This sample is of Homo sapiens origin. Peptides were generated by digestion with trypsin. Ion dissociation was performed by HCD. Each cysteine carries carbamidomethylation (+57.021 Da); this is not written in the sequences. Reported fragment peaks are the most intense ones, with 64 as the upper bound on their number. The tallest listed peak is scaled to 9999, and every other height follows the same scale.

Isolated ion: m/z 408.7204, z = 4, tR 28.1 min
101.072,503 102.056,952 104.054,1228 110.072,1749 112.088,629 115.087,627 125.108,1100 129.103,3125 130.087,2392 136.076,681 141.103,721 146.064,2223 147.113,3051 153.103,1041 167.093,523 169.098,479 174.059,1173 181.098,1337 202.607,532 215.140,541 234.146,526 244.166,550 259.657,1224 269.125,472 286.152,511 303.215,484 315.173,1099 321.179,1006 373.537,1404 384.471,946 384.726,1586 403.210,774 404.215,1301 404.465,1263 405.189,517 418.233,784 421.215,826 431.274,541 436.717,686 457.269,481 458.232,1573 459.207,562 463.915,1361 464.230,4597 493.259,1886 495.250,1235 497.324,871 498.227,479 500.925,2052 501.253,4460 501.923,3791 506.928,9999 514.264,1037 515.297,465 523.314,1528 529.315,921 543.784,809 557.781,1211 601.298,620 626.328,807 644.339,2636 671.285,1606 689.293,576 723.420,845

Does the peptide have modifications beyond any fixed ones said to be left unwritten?
None.

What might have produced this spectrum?
LERDSLRDESQRK
Probability: 0.99
Could also be: none close

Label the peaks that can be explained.
m/z 101.072: imm(Q)
m/z 102.056: imm(E)
m/z 112.088: imm(R-NH3)
m/z 129.103: y1-H2O
m/z 130.087: y1-NH3
m/z 147.113: y1
m/z 215.140: a2
m/z 259.657: y4++
m/z 303.215: y2
m/z 315.173: y5-H2O++
m/z 373.537: y9+++
m/z 404.215: p-H2O++++
m/z 404.465: p-NH3++++
m/z 431.274: y3
m/z 463.915: y11+++
m/z 493.259: b8++
m/z 506.928: y12+++
m/z 514.264: b4
m/z 557.781: b9++
m/z 601.298: b5

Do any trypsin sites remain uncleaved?
3 in total, after R3, R7 and R12.